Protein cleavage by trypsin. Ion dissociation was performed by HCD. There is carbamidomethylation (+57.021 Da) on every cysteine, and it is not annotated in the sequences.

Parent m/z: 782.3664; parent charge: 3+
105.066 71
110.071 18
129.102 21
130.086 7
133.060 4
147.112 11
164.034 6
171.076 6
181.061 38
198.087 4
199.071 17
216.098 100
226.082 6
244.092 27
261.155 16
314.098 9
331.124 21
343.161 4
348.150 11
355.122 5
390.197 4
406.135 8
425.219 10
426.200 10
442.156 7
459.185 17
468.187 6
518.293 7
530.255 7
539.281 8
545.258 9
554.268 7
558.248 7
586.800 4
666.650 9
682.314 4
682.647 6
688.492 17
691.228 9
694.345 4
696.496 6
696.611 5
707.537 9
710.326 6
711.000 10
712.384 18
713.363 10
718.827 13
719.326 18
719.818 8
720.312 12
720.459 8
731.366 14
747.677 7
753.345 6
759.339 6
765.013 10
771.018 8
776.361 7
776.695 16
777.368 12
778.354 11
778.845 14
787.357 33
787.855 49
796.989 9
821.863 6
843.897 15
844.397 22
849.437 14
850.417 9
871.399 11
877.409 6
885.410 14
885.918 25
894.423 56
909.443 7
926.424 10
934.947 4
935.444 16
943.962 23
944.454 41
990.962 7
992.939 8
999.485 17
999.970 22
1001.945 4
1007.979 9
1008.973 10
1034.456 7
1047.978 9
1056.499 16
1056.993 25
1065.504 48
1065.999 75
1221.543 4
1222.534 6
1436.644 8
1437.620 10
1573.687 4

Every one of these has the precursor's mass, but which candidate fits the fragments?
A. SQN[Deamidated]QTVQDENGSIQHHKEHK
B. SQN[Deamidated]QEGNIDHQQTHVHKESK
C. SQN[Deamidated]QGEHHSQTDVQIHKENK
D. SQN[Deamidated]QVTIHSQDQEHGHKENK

D, sequence SQN[Deamidated]QVTIHSQDQEHGHKENK. Totals of matched b and y ions: 9 for A, 8 for B, 10 for C and 22 for D.

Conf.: 99%
Ions assigned: 110.071: immonium H; 129.102: y1-H2O; 130.086: y1-NH3; 147.112: y1; 198.087: b2-H2O; 199.071: b2-NH3; 216.098: b2; 244.092: internal QN[Deamidated]; 261.155: y2; 314.098: b3-NH3; 331.124: b3; 343.161: internal N[Deamidated]QV; 390.197: y3; 425.219: y7²⁺; 442.156: b4-NH3; 459.185: b4; 518.293: y4; 530.255: a5; 545.258: y9-NH3²⁺; 558.248: b5; 710.326: y12-NH3²⁺; 712.384: y6; 718.827: y12²⁺; 719.326: y12²⁺ 13C; 776.361: precursor-H2O³⁺; 776.695: precursor-NH3³⁺; 778.354: y13-H2O²⁺; 778.845: y13-NH3²⁺; 787.357: y13²⁺; 787.855: y13²⁺ 13C; 843.897: y14²⁺; 844.397: y14²⁺ 13C; 849.437: y7; 885.410: y15-H2O²⁺; 885.918: y15-NH3²⁺; 894.423: y15²⁺; 909.443: b8; 934.947: y16-H2O²⁺; 935.444: y16-NH3²⁺; 943.962: y16²⁺; 999.485: y17-NH3²⁺; 1007.979: y17²⁺; 1034.456: b18-NH3²⁺; 1056.499: y18-H2O²⁺; 1056.993: y18-NH3²⁺; 1065.504: y18²⁺; 1065.999: y18²⁺ 13C; 1221.543: y10; 1222.534: b11-NH3; 1436.644: y12; 1573.687: y13